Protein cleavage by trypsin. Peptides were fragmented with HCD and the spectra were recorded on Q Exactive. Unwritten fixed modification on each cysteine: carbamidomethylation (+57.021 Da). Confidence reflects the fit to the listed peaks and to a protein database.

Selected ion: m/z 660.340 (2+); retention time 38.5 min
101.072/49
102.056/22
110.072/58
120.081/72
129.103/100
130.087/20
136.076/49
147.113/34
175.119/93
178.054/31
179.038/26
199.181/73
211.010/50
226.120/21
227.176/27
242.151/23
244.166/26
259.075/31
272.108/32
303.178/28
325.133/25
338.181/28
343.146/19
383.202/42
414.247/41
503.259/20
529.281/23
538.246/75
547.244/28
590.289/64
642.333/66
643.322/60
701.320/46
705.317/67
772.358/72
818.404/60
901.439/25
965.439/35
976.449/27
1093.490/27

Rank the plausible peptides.
ILQM[Oxidation]LDSAEQR 0.99

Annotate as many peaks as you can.
175.119 (y1); 303.178 (y2); 503.259 (y4); 590.289 (y5); 705.317 (y6); 818.404 (y7); 965.439 (y8); 1093.490 (y9); 227.176 (b2); 901.439 (y8-CH4SO); 538.246 (y9-H2O^2); 199.181 (a2); 101.072 (immonium Q); 102.056 (immonium E)

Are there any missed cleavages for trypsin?
No missed sites.

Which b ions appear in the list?
b2.